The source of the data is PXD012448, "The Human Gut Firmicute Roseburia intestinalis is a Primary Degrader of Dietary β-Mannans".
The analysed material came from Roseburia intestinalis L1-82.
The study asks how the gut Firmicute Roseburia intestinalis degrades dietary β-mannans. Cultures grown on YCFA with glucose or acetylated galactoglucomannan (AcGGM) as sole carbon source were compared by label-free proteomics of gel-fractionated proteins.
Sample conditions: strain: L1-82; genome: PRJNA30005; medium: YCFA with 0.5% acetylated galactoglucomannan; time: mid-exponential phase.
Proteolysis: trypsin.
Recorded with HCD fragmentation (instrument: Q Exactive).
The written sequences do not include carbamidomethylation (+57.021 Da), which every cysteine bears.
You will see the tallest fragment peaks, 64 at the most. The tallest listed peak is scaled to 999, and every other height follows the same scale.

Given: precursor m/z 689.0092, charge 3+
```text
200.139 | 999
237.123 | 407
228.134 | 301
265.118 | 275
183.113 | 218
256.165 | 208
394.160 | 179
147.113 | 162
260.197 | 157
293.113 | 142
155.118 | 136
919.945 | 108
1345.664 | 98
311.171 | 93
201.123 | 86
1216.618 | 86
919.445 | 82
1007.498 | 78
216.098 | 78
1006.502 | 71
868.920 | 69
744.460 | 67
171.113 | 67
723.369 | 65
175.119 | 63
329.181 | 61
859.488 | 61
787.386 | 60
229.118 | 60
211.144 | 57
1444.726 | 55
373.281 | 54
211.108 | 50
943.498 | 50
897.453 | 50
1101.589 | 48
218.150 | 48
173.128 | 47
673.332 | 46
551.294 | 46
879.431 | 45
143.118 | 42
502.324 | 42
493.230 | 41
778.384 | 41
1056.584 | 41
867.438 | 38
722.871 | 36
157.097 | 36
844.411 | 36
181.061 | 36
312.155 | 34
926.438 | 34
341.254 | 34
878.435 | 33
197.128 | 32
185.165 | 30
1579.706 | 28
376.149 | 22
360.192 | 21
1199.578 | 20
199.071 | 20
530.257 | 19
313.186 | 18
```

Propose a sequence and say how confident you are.
  NITYEVEDNQDNKEILK, 99%

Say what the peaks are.
200.139 is a(2) | 237.123 is TY-CO internal | 228.134 is b(2) | 265.118 is TY internal | 394.160 is TYE internal | 147.113 is y(1) | 260.197 is y(2) | 293.113 is YE internal | 919.945 is y(15)²⁺ isotope | 1345.664 is y(11) | 311.171 is b(3)-H2O | 201.123 is EV-CO internal | 1216.618 is y(10) | 919.445 is y(15)²⁺ | 868.920 is y(14)²⁺ | 744.460 is y(6) | 329.181 is b(3) | 859.488 is y(7) | 787.386 is y(13)²⁺ | 229.118 is EV internal | 1444.726 is y(12) | 373.281 is y(3) | 211.108 is b(2)-NH3 | 1101.589 is y(9) | 673.332 is y(11)²⁺ | 551.294 is y(9)²⁺ | 502.324 is y(4) | 493.230 is TYEV internal | 778.384 is y(13)-H2O²⁺ | 722.871 is y(12)²⁺ | 312.155 is b(3)-NH3 | 376.149 is TYE-H2O internal | 1199.578 is y(10)-NH3